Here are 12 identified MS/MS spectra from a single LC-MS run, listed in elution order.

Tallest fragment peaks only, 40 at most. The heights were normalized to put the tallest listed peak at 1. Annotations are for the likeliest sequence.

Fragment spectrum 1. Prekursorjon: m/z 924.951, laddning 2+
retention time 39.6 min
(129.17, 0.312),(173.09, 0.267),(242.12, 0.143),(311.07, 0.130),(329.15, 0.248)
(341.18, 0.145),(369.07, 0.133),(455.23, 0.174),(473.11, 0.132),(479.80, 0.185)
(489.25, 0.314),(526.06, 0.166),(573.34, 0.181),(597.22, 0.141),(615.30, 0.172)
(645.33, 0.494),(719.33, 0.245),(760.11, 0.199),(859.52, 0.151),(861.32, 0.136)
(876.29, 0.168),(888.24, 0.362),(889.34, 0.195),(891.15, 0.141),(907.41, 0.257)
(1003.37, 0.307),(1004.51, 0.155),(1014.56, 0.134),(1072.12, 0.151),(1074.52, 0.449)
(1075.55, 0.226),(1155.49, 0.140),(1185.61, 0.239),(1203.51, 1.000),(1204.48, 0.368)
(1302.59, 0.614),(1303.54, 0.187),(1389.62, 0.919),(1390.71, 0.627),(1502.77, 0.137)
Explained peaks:
- b2, 173.09
- b3-18, 242.12
- b4-18, 329.15
- y4, 489.25
- y6, 645.33
- y8, 888.24
- y8 13C, 889.34
- y9, 1003.37
- y9 13C, 1004.51
- y10, 1074.52
- y10 13C, 1075.55
- y11, 1203.51
- y12, 1302.59
- y12 13C, 1303.54
- y13, 1389.62
- y13 13C, 1390.71
- y14, 1502.77
Peptide call: TASSISVEADQDGVTVNR, confident, 99%
Calculated mass: 1847.8861 Da
Backbone bonds with an ion: 10 of 17
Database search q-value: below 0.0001
Order taken from the database: T1-A2, Q11-D12, G13-V14, T15-R18

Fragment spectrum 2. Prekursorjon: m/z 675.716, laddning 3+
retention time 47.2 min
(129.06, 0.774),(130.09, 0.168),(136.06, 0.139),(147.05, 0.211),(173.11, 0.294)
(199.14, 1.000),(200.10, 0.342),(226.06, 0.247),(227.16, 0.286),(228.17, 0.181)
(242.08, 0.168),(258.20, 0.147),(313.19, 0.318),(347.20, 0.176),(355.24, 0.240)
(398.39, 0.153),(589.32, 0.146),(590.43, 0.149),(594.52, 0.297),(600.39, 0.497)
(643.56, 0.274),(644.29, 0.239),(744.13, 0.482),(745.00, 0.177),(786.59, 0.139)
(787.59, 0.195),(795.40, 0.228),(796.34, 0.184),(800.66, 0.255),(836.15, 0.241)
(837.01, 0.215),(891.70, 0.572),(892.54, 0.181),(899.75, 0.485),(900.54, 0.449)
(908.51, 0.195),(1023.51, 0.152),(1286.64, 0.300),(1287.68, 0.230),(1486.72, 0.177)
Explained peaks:
- y1-18, 129.06
- y1, 147.05
- a2, 199.14
- b2, 227.16
- y2-18, 258.20
- y3, 347.20
- b3, 355.24
- y5, 589.32
- y16^3+, 600.39
- y11^2+, 644.29
- y13^2+, 744.13
- y14^2+, 800.66
- y15^2+, 836.15
- y16^2+, 899.75
- y11, 1286.64
- y11 13C, 1287.68
- y13, 1486.72
Peptide call: IIQAISLNENVQLNKAEK, fairly confident, 90%
Calculated mass: 2024.1266 Da
Backbone bonds with an ion: 8 of 17
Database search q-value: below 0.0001
Order taken from the database: S6-L7, N8-L13, N14-K15, A16-E17

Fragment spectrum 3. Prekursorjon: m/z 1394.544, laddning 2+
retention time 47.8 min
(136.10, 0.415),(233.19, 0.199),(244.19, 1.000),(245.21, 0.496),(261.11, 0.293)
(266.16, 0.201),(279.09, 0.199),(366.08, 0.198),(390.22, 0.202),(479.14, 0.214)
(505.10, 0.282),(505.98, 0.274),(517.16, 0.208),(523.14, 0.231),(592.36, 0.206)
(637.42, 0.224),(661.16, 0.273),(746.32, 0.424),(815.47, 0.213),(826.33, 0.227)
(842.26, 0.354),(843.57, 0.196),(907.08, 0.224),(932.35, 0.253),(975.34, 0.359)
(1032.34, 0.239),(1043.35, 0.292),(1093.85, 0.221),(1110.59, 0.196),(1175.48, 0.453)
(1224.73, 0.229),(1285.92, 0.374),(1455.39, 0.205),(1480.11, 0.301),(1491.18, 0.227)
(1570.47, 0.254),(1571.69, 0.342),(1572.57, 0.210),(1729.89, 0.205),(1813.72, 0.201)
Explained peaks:
- immonium Y, 136.10
- y2, 244.19
- b3-18, 390.22
- b4-18, 505.10
- y5, 517.16
- b4, 523.14
- y8, 826.33
- b7-18, 842.26
- b8, 975.34
- y11, 1175.48
- y16, 1813.72
Peptide call: EDYDSSYDPYSYQADYDGHTGDPK, fairly confident, 90%
Calculated mass: 2787.0732 Da
Backbone bonds with an ion: 6 of 23
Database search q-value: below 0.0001
Order taken from the database: E1-D4, S5-D8, P9-Q13, A14-Y16, D17-H19, T20-D22, P23-K24

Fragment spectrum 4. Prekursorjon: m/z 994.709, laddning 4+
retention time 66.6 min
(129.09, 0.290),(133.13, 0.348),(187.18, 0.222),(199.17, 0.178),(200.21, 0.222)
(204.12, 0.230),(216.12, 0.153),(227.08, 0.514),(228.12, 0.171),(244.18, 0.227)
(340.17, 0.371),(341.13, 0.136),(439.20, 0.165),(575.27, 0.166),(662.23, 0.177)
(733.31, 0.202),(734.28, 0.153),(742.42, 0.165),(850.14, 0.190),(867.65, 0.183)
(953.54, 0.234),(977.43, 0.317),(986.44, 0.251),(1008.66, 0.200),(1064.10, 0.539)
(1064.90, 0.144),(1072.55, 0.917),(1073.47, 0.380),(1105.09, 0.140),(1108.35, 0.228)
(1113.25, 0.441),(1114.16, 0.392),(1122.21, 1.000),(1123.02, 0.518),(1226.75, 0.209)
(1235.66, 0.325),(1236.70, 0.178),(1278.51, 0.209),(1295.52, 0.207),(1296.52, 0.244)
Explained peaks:
- y1, 133.13
- y2-17, 187.18
- a2, 200.21
- y2, 204.12
- b4-17, 439.20
- y5, 575.27
- y6, 662.23
- y7, 733.31
- b7, 742.42
- y16^2+, 867.65
- y9, 977.43
- b19^2+, 1072.55
- b20-18^2+, 1113.25
- b20^2+, 1122.21
- y12-17, 1278.51
- y12, 1295.52
Peptide call: QVLDSKASKPEDIEEEDDDVPELVGNFDEASKNEAN, fairly confident, 90%
Calculated mass: 3974.8029 Da
Backbone bonds with an ion: 10 of 35
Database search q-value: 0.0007
Order taken from the database: Q1-A7, S8-D19, P21-V24, G25-F27, D28-E29, K32-E34

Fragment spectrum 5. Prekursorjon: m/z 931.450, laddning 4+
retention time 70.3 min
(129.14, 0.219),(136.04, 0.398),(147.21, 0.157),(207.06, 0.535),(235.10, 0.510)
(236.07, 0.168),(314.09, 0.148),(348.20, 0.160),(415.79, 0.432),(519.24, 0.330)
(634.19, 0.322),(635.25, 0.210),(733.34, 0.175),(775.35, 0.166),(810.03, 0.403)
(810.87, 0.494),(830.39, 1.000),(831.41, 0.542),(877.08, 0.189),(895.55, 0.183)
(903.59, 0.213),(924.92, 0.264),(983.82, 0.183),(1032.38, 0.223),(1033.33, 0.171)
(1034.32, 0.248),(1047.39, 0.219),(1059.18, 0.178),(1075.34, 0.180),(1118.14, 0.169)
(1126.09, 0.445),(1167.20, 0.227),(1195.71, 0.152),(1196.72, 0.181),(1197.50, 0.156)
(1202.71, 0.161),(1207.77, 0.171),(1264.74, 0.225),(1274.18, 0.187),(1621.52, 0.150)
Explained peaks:
- immonium Y, 136.04
- a2, 207.06
- b2, 235.10
- b3, 348.20
- y8^2+, 415.79
- y5, 519.24
- y6, 634.19
- y7, 733.34
- y8, 830.39
- y8 13C, 831.41
- b17-18^2+, 903.59
- y27^3+, 983.82
- y10, 1032.38
- y10 13C, 1033.33
- y31^3+, 1126.09
- y21^2+, 1196.72
- b23^2+, 1264.74
Peptide call: SFIGQQLSAGDKVYTVEKADNFEYSDPVDGSISR, fairly confident, 90%
Calculated mass: 3721.7748 Da
Backbone bonds with an ion: 10 of 33
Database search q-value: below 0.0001
Order taken from the database: S1-F2, G4-L7, S8-V13, Y14-E23, S25-D26, G30-R34

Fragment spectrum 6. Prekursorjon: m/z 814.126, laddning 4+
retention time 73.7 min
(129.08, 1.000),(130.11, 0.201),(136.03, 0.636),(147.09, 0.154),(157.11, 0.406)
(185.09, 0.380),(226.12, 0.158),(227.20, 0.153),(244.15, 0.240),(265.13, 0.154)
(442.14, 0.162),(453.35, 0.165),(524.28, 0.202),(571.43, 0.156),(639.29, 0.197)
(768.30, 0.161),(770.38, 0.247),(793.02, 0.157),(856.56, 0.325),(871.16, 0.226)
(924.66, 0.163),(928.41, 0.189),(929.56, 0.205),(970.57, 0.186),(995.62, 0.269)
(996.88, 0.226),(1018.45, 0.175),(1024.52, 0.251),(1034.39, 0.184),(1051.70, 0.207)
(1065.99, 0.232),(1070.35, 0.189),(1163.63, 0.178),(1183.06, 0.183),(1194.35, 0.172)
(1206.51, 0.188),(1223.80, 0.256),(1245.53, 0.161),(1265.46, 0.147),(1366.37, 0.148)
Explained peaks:
- immonium Y, 136.03
- a2 or y1-18, 157.11
- b2, 185.09
- a3, 244.15
- y4, 524.28
- y14^3+, 571.43
- y5, 639.29
- y6, 770.38
- y14^2+, 856.56
- y8, 928.41
- y16^2+, 970.57
- b17^2+, 1024.52
- b19^2+, 1163.63
- b20-18^2+, 1183.06
- y10, 1206.51
Peptide call: AISPDKDNFYYDIKDDFDYGTMDHVIR, fairly confident, 90%
Calculated mass: 3252.4710 Da
Backbone bonds with an ion: 8 of 26
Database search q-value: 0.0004
Order taken from the database: A1-I2, S3-Y11, D12-I13, K14-F17, D18-Y19, G20-T21, H24-R27

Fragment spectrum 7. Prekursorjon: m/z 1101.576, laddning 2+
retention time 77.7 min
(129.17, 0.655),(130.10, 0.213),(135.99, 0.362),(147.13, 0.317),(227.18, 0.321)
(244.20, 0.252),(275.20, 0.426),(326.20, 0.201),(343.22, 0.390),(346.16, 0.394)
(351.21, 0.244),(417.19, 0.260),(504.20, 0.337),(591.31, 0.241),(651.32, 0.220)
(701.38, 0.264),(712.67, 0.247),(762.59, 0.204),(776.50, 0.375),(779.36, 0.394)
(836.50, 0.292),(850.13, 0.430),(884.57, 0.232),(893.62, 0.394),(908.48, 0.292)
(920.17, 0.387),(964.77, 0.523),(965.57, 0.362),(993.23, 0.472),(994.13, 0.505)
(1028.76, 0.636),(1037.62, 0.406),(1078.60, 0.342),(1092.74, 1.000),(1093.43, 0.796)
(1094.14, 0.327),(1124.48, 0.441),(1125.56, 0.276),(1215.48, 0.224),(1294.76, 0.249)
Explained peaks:
- y1-18, 129.17
- y1, 147.13
- y3, 275.20
- b2-17, 326.20
- b2, 343.22
- y4, 346.16
- y5, 417.19
- y6, 504.20
- b10^2+, 591.31
- y7, 651.32
- b12^2+, 712.67
- b14^2+, 776.50
- y9, 779.36
- b15^2+, 850.13
- b16-18^2+, 884.57
- b16^2+, 893.62
- y10, 908.48
- b19^2+, 993.23
- y12, 1078.60
- p-18^2+, 1092.74
- b9, 1124.48
- b9 13C, 1125.56
- y13, 1215.48
- b11, 1294.76
Peptide call: WRFPSLSLHGIEGAFSAAGAK, confident, 99%
Calculated mass: 2201.1382 Da
Backbone bonds with an ion: 13 of 20
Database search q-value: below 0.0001
Order taken from the database: W1-R2, F3-L8, G13-A14

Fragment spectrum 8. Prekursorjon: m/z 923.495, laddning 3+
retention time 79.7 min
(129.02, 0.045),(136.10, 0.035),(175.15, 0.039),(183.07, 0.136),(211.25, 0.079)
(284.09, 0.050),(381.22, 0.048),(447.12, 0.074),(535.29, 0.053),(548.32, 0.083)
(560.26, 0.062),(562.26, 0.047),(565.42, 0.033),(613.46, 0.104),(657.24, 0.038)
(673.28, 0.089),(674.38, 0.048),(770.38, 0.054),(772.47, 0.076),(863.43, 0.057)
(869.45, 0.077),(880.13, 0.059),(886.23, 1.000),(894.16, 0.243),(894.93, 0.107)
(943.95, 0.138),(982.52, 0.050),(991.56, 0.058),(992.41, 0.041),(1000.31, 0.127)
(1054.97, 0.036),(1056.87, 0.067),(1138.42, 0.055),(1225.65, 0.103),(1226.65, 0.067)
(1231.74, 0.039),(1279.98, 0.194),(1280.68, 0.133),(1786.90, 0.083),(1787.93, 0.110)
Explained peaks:
- immonium Y, 136.10
- y1, 175.15
- a2 or b4^2+, 183.07
- b2, 211.25
- y4, 548.32
- y10^2+, 613.46
- b6, 657.24
- b7, 770.38
- b14^2+, 772.47
- y7, 863.43
- y23^3+, 886.23
- y15^2+, 894.16
- y16^2+, 943.95
- b9, 982.52
- y8, 991.56
- y8 13C, 992.41
- y17^2+, 1000.31
- y18^2+, 1056.87
- y19^2+, 1138.42
- y10, 1225.65
- y10 13C, 1226.65
- y22^2+, 1279.98
- y15, 1786.90
- y15 13C, 1787.93
Peptide call: LPPGEYIIVPSTFEPHKEADFIIR, fairly confident, 90%
Calculated mass: 2767.4585 Da
Backbone bonds with an ion: 12 of 23
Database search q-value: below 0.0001
Order taken from the database: P3-E5, P10-E14, P15-H16, E18-D20, F21-I23

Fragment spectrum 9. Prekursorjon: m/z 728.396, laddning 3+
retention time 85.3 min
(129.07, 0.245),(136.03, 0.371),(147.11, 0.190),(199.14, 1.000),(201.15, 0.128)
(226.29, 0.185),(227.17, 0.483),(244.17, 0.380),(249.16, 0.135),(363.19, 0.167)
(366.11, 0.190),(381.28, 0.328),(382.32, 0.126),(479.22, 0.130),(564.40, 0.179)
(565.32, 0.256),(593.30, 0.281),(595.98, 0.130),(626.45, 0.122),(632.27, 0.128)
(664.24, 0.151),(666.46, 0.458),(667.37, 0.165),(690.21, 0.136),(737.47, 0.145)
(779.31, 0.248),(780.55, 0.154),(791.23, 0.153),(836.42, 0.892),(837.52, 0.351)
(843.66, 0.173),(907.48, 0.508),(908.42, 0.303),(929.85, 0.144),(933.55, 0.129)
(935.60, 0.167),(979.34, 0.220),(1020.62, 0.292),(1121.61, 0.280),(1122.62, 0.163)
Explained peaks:
- y1-18, 129.07
- immonium Y, 136.03
- y1, 147.11
- a2, 199.14
- b2, 227.17
- y2, 244.17
- y3-18, 363.19
- y3, 381.28
- y5, 565.32
- y6, 666.46
- y6 13C, 667.37
- y8, 836.42
- y8 13C, 837.52
- y9, 907.48
- y9 13C, 908.42
- b8, 933.55
- y17^2+, 935.60
- y18^2+, 979.34
- y10, 1020.62
- y11, 1121.61
- y11 13C, 1122.62
Peptide call: LLSDYLNNETLAGLTAIHPK, confident, 99%
Calculated mass: 2182.1634 Da
Backbone bonds with an ion: 12 of 19
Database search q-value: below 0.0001
Order taken from the database: D4-N8, G13-L14, A16-I17

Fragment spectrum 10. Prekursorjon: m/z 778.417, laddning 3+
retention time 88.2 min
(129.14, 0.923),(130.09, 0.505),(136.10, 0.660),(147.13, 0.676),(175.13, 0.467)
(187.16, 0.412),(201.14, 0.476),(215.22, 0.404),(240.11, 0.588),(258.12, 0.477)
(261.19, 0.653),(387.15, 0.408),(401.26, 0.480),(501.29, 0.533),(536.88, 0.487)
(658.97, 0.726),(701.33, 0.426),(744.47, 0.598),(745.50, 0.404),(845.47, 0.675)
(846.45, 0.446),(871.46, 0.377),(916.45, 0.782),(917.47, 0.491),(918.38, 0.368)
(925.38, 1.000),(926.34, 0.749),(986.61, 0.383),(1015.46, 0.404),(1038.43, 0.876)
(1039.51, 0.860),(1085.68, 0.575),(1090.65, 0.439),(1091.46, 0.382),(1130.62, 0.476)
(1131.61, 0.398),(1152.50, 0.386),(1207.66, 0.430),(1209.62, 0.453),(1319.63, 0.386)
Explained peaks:
- y1-18, 129.14
- y1, 147.13
- b12-18^2+, 536.88
- y7, 744.47
- y8, 845.47
- y8 13C, 846.45
- y9, 916.45
- y9 13C, 917.47
- y10, 1015.46
- b12, 1090.65
- b12 13C, 1091.46
- y11, 1130.62
- y11 13C, 1131.61
Peptide call: IGQGASGTVFTAIDVATGQEVAIK, fairly confident, 90%
Calculated mass: 2332.2274 Da
Backbone bonds with an ion: 7 of 23
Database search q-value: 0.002
Order taken from the database: I1-A12, G18-I23

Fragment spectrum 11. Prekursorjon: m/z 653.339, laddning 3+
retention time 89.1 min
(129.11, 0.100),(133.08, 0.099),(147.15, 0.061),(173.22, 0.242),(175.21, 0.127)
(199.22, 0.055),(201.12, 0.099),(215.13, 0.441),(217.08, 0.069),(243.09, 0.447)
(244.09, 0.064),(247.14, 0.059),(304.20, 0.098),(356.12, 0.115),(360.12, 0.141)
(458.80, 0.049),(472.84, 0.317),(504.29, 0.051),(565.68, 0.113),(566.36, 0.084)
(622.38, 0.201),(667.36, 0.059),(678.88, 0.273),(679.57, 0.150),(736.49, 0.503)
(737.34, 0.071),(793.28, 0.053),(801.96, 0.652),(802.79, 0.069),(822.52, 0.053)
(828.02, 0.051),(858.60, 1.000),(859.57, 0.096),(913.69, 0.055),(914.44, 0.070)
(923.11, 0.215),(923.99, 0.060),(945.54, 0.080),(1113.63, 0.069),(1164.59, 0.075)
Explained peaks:
- y1, 175.21
- a2, 215.13
- y3^2+, 217.08
- b2, 243.09
- y2, 304.20
- b3, 356.12
- y7^2+, 472.84
- y9^2+, 565.68
- y10^2+, 622.38
- y11^2+, 678.88
- y12^2+, 736.49
- y13^2+, 801.96
- b14^2+, 828.02
- y14^2+, 858.60
- y15^2+, 923.11
Peptide call: LELMDIIADNIQREER, confident, 99%
Calculated mass: 1956.9939 Da
Backbone bonds with an ion: 11 of 15
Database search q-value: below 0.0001
Order taken from the database: A8-D9, N10-R13

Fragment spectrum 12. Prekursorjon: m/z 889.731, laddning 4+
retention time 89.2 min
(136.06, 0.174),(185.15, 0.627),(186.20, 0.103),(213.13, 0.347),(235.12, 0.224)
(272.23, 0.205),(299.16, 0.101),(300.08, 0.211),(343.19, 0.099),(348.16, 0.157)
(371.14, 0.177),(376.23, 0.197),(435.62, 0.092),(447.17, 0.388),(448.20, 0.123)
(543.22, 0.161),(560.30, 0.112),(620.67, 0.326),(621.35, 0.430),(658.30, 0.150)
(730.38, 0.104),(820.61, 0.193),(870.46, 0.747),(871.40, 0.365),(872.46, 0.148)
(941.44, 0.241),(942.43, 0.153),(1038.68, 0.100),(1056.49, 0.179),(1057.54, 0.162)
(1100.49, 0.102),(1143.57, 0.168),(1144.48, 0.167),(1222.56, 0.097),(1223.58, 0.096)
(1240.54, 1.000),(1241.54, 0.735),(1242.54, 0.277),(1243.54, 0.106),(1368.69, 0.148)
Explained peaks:
- immonium Y, 136.06
- a2, 185.15
- b2, 213.13
- y5^2+, 272.23
- a3, 348.16
- b3, 376.23
- y8^2+, 435.62
- b4, 447.17
- b4 13C, 448.20
- y5, 543.22
- b5, 560.30
- y12^2+, 620.67
- y6, 658.30
- y8, 870.46
- y8 13C, 871.40
- y9, 941.44
- y10, 1056.49
- y11, 1143.57
- y12-18, 1222.56
- y12, 1240.54
- y12 13C, 1241.54
Peptide call: VIYALPMLTIKEDKGTGVVTSVPSDAPDDIAALR, fairly confident, 90%
Calculated mass: 3554.8906 Da
Backbone bonds with an ion: 11 of 33
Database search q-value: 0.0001
Order taken from the database: V1-I2, P6-V22, P27-D28, I30-R34

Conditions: The biological material was derived from Xenopus laevis. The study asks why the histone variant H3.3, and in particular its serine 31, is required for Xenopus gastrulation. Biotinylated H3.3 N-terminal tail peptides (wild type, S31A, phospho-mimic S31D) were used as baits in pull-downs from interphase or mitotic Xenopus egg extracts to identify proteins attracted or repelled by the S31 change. Protease used: trypsin. MS/MS on Orbitrap Fusion, fragmentation by HCD. Fragment masses are of low resolution, good to about 0.5 m/z.